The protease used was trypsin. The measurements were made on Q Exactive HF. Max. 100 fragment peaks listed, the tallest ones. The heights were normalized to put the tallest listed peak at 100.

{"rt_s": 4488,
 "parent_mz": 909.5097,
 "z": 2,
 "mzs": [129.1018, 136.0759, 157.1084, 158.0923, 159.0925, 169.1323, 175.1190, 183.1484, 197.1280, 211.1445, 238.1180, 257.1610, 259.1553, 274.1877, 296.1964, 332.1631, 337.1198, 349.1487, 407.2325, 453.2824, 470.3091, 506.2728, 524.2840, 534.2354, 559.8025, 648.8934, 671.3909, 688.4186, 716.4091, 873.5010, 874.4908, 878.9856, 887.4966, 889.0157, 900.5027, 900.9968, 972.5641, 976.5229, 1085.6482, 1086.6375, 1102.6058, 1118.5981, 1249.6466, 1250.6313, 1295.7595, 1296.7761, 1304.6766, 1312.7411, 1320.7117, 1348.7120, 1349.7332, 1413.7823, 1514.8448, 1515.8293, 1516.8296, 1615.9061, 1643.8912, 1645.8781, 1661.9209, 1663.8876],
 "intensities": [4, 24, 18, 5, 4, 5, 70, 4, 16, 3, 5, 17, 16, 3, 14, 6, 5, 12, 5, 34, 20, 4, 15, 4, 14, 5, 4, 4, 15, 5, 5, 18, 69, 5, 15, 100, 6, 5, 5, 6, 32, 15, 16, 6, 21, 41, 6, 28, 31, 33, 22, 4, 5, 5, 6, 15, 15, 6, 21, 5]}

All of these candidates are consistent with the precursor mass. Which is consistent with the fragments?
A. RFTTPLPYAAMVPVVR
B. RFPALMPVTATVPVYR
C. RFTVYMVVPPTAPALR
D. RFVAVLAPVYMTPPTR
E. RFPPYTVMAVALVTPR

Candidate A. The counts of b and y ions that match are 17 for A, 5 for B, 5 for C, 4 for D and 5 for E.

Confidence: firm, 99%
Peak assignments:
901.00 prec-NH3^2
175.12 y1
453.28 y4-NH3
1348.71 b12
1102.61 y10
1320.71 a12
1312.74 y12
136.08 immonium Y
1661.92 y15
470.31 y4
157.11 y1-H2O
257.16 y2-NH3
197.13 int VP
1249.65 b11
1118.60 b10
716.41 b6
1615.91 a15
1643.89 b15
900.50 prec-H2O^2
524.28 b9^2
296.20 int VPV
559.80 b10^2
332.16 int PYA
1514.84 y14
169.13 int VP-CO
158.09 y1-NH3
976.52 b8
183.15 int PL-CO
1413.78 y13
506.27 b4
534.24 int PYAAM
688.42 a6
274.19 y2
211.14 int PL